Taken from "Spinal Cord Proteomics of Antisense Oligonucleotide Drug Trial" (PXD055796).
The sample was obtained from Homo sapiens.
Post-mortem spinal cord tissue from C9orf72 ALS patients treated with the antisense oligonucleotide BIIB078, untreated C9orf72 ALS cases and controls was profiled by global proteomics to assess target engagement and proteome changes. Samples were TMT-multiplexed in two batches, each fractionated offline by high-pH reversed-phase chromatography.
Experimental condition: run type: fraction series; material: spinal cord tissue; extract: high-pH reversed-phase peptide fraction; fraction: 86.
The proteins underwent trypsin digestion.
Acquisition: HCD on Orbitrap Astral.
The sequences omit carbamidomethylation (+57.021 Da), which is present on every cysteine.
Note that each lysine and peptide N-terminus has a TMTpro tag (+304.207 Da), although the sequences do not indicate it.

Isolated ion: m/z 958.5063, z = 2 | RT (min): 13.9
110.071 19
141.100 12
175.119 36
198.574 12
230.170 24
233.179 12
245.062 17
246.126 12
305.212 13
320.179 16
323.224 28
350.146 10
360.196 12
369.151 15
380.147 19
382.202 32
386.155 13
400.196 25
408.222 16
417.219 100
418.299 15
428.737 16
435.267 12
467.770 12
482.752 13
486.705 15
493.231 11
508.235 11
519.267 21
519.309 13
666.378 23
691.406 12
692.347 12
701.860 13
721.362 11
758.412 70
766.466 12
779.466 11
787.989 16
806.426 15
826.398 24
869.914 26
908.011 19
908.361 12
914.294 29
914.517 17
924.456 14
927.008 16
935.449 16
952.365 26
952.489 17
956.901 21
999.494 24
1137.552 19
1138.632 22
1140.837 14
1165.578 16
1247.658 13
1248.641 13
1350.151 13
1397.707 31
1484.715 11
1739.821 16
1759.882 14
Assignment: VDFLTYDILDQNR, probability 0.99
Modifications: only the fixed ones; Calculated monoisotopic mass: 1915.0012 Da; Error: -1.6 ppm; Intensity explained: 30%; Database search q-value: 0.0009; Protein match: Glutathione S-transferase Mu 3 (GSTM3, P21266); Residues: 160-172; Precursor neutral mass: 1914.998 Da; Residues whose order the peaks leave open: V1-D2, T5-D7, I8-D10, Q11-N12
Peak annotations: 175.12 -> y1 +R; 417.22 -> y3 +QN; 758.41 -> y6 +ILD; 1137.55 -> y9 +TYD; 1397.71 -> y11 +FL; 519.31 -> b2 +VD; 666.38 -> b3 +F; 779.47 -> b4 +L; 400.20 -> y3-17; 380.15 -> internal-TYD; 493.23 -> internal-LTYD; 305.21 -> cleaved tag